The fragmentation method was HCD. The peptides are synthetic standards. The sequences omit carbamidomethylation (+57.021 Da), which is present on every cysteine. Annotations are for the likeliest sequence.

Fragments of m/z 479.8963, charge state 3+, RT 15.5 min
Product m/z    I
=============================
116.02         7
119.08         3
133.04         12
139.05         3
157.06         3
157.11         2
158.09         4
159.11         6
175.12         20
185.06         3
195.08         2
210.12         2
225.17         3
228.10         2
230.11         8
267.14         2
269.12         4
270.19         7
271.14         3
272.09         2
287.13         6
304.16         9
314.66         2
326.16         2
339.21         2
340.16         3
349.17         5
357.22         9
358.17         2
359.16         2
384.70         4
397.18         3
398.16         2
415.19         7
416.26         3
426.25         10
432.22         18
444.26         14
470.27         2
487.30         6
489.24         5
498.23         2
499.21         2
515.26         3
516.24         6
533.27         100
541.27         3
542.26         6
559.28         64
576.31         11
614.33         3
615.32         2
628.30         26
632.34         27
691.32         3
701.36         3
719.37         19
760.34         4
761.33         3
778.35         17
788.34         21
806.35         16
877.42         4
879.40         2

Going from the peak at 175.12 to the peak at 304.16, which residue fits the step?
A gap of 129.04 fits glutamate (E), residue mass 129.04.

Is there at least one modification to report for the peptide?
No, nothing to report.

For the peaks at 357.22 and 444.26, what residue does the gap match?
For a gap of 87.04, the match is serine (S), with residue mass 87.03.

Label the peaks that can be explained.
y1	175.12
y2	304.16
y3	432.22
y4	533.27
y4^2+	267.14
y5	632.34
y6	719.37
y7	879.40
b2	270.19
b3	357.22
b4	444.26
b5	559.28
b7	806.35
y1-H2O	157.11
y1-NH3	158.09
y2-NH3	287.13
y3-NH3	415.19
y4-H2O	515.26
y4-NH3	516.24
y5-H2O	614.33
y6-H2O	701.36
b3-H2O	339.21
b4-H2O	426.25
b5-H2O	541.27
b5-NH3	542.26
b5-H2O^2+	271.14
b7-H2O	788.34
a4	416.26
a7	778.35
int. TQ	230.11
int. TQE	359.16
Imm-C(cam)	133.04

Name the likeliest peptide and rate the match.
* RLSSDCSVTQER, probability 0.99

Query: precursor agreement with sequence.
The expected m/z is 479.8965, making the error -0.5 ppm.

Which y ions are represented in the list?
y1, y2, y3, y4, y5, y6 and y7.